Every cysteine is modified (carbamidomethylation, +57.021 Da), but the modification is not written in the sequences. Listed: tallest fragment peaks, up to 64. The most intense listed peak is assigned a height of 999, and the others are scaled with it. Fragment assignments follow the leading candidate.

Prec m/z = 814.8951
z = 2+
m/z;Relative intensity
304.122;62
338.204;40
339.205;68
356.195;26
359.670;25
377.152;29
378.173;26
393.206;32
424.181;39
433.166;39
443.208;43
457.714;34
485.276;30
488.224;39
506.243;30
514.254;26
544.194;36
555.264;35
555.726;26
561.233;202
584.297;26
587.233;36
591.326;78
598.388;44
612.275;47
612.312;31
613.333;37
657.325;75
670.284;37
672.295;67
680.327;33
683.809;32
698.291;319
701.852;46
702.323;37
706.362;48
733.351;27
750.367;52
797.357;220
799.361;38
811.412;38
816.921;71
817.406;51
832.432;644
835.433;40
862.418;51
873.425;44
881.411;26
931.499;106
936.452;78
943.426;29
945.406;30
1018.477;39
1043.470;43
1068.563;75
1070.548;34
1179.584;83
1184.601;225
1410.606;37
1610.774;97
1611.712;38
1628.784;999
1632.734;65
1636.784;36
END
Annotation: y5 591.326; y8 +PGS 832.432; y9 +V 931.499; y10 +H 1068.563; b4 561.233; b5 +H 698.291; b6 +V 797.357; y11-NH3 1179.584; b12-NH3^2+ 683.809; precursor 1628.784
Assignment: [Delta:H(2)C(2)]-YNEQHVPGSPFTAR, speculative, 35%
Precursor neutral mass: 1627.776 Da

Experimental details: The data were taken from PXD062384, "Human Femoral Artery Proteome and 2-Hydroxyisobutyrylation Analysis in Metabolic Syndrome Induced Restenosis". The origin of the sample is Homo sapiens. The sample was digested using trypsin. Which instrument? timsTOF Pro. Peaks come from MaxQuant's processed lists, in which most multiply charged fragments are given as 1+.